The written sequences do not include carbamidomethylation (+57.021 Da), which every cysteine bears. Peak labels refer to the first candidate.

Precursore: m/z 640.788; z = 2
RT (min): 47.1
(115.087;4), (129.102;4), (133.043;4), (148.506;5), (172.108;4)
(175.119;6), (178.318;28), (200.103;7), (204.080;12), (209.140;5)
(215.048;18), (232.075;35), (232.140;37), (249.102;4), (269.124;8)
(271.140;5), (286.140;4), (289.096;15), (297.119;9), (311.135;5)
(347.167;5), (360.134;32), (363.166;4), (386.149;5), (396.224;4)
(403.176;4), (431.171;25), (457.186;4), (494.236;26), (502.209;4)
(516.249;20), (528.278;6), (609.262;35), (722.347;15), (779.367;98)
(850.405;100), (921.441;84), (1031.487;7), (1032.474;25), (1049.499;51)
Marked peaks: imm. C(cam) at 133.043, QA-CO internal at 172.108, y1+ at 175.119, QA internal at 200.103, a2+ at 204.080, b2+ at 232.075, y2+ at 232.140, QAA internal at 271.140, GID internal at 286.140, CQ internal at 289.096, y3+ at 347.167, b3+ at 360.134, a4+ at 403.176, b4+ at 431.171, y4+ at 494.236, b5+ at 502.209, y10-H2O++ at 516.249, y5+ at 609.262, y6+ at 722.347, y7+ at 779.367, y8+ at 850.405, y9+ at 921.441, y10-H2O+ at 1031.487, y10-NH3+ at 1032.474, y10+ at 1049.499
Assignment: ACQAAGIDFDGR
Assignment confidence: 0.99
Also possible: none found
Modified residues: only the fixed ones
Molecular formula: C52H81N17O19S
Measured neutral mass: 1279.561 Da
Order taken from the database: A1-C2

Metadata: The study asks whether a non-polymerizing form of uromodulin that keeps the external hydrophobic patch (THP+EHP) exists in urine and serum. Uromodulin was immunoprecipitated from human urine (after removing polymerizing THP) or from serum and digested with trypsin or chymotrypsin to map its C terminus by LC-MS/MS with different fragmentation modes. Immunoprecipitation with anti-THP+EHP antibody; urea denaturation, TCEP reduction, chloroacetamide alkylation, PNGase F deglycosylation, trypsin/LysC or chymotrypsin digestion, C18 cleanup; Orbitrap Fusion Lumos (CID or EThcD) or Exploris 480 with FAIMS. Digestion protease: trypsin. Fragmentation was done with HCD.